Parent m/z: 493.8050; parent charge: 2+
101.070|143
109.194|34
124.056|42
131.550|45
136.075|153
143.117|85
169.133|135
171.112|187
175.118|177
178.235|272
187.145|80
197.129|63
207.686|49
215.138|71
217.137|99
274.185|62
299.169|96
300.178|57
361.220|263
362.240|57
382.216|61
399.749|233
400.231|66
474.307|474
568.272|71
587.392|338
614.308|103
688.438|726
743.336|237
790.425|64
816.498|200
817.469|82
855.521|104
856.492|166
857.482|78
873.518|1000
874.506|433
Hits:
* IGQTLLSVR, 0.99
Mods: none
Chemical formula: C43H79N13O13
Monoisotopic mass: 985.5920 Da
Mass error: +3.5 ppm
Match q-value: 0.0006
Protein: Uncharacterized protein (I4F81_001929, A0ACC3BPA3)
Residues: 294-302
Measured neutral mass: 985.595 Da
Annotated peaks:
101.070,immonium Q
143.117,a2
171.112,b2
175.118,y1
187.145,int. TL-CO
197.129,int. TL-H2O
215.138,int. TL
274.185,y2
299.169,b3
361.220,y3
382.216,b4-H2O
399.749,y7-H2O(2+)
400.231,y7-NH3(2+)
474.307,y4
587.392,y5
688.438,y6
816.498,y7
855.521,y8-H2O
856.492,y8-NH3
873.518,y8

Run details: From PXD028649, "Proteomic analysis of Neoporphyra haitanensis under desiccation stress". The sample was prepared from Pyropia haitanensis. Recorded for this sample: material: thalli; treatment: hydrated (control). Peptides were generated by digestion with trypsin. Tandem mass spectra were obtained on Orbitrap Fusion Lumos by means of HCD fragmentation.